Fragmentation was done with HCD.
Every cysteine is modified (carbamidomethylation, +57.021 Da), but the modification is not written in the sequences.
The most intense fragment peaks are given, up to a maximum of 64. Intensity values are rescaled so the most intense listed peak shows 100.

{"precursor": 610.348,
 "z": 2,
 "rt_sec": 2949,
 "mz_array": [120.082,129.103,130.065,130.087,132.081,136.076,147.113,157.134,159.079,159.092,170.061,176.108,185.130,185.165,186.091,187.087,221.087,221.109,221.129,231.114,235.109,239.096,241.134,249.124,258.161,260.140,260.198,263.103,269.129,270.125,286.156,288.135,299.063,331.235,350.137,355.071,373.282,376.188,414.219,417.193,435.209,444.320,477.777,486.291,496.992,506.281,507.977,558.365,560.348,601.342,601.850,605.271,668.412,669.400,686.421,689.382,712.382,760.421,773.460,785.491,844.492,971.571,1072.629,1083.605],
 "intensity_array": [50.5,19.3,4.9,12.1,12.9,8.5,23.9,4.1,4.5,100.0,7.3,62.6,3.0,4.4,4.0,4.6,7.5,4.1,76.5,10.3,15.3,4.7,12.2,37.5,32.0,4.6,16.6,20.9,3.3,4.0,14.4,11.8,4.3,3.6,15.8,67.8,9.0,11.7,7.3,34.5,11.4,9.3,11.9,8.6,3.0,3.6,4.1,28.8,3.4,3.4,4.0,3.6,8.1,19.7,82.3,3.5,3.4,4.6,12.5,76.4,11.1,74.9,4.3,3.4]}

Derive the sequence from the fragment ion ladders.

The precursor at m/z 610.348, charge 2+, has a neutral mass of 1218.681 Da.

Take water plus a proton (19.018) as the start and read the y series from the C-terminus:
y1 147.113: +128.095 = K
y2 260.198: +113.085 = L/I
y3 373.282: +113.084 = L/I
y4 444.320: +71.038 = A
y5 558.365: +114.045 = N
y6 686.421: +128.056 = Q
y7 785.491: +99.070 = V
y8 971.571: +186.080 = W
y9 1072.629: +101.058 = T
From the last y ion up to MH+: 147.06 = F

Reading from the N-terminal end, the b series starts at a proton (1.007):
b2 249.124: +248.117 = perhaps F + T (order unknown)
b3 435.209: +186.085 = W

FTWVQNALLK matches; calculated mass 1218.676 Da. Telling L from I takes more than these masses.

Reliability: 0.99
Peak assignments:
147.11,y(1)
260.20,y(2)
373.28,y(3)
444.32,y(4)
558.37,y(5)
686.42,y(6)
785.49,y(7)
971.57,y(8)
486.29,y(8)^2
1072.63,y(9)
249.12,b(2)
435.21,b(3)
129.10,y(1)-H2O
130.09,y(1)-NH3
669.40,y(6)-NH3
477.78,y(8)-NH3^2
231.11,b(2)-H2O
417.19,b(3)-H2O
221.13,a(2)
601.34,p-H2O^2
157.13,internal AL-CO
185.13,internal AL
258.16,internal WV-CO
260.14,internal TW-CO
270.13,internal TW-H2O
286.16,internal WV
288.14,internal TW
414.22,internal WVQ
120.08,immonium F
159.09,immonium W